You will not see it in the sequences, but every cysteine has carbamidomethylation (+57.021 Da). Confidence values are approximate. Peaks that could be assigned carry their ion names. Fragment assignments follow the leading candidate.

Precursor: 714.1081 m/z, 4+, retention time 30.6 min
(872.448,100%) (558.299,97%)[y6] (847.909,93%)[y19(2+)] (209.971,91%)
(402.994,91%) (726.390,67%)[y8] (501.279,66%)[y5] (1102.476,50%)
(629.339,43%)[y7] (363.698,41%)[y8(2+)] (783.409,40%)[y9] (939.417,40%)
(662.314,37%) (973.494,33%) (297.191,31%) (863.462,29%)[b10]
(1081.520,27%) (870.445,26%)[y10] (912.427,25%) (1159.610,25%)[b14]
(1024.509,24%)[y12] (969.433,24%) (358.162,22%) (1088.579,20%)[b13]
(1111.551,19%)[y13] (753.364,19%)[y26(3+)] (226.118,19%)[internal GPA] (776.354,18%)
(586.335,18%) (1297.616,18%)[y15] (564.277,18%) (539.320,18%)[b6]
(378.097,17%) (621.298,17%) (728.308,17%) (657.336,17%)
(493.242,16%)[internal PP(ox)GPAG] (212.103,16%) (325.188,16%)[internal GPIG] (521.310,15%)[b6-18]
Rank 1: GLTGPIGPP(ox)GPAGAPGDKGESGPSGPAGPTGAR (confidence 0.35)
Precursor neutral mass: 2852.403 Da

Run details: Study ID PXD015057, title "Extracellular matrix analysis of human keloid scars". The sample comes from Homo sapiens. Sample conditions: material: dermis (de-epithelialized skin); extract: 0.5 M sodium chloride (loosely bound ECM fraction). Protease used: trypsin. Recorded on Q Exactive.